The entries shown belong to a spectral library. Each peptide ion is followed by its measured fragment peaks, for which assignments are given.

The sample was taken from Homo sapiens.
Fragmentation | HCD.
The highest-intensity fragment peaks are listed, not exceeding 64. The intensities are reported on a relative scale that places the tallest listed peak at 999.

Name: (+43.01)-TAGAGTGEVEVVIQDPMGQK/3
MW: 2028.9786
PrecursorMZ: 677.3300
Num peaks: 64
145.060 129 b1
145.097 58
147.112 181 y1
155.081 116
159.076 188 internal-GT
159.091 46
169.133 119
173.092 60
173.128 374
175.090 41
175.119 210
183.112 53
185.091 48
185.165 69
187.071 129 internal-GE
197.128 52
198.087 368 b2-H2O
199.180 42
201.123 164 internal-EV-CO
216.098 155 b2
229.118 50 internal-EV
230.113 173 internal-AGT
242.151 111 internal-IQ
258.145 97 y2-NH3
273.118 639 b3
274.188 55
286.140 42 internal-GEV
288.119 223 internal-TGE
327.129 44
332.193 175 y3
340.156 44
344.157 185 b4
355.162 43
357.177 47 internal-IQD
415.184 60 internal-GEVE
463.231 53 y4
542.278 50
560.285 999 y5
654.313 98
675.310 452 y6
683.299 49
706.378 43
708.346 127
769.349 40 b9-H2O
772.345 51
785.369 56 y7-H2O
786.340 276 y7-NH3
803.364 304 y7
809.450 42
853.412 67
857.741 43
873.402 60
899.428 54 y8-NH3
900.520 57
908.572 62
916.457 520 y8
1015.524 512 y9
1023.593 149
1114.593 167 y10
1124.645 160
1243.638 163 y11
1271.706 154
1272.737 110
1342.700 64 y12
Conf.: 0.99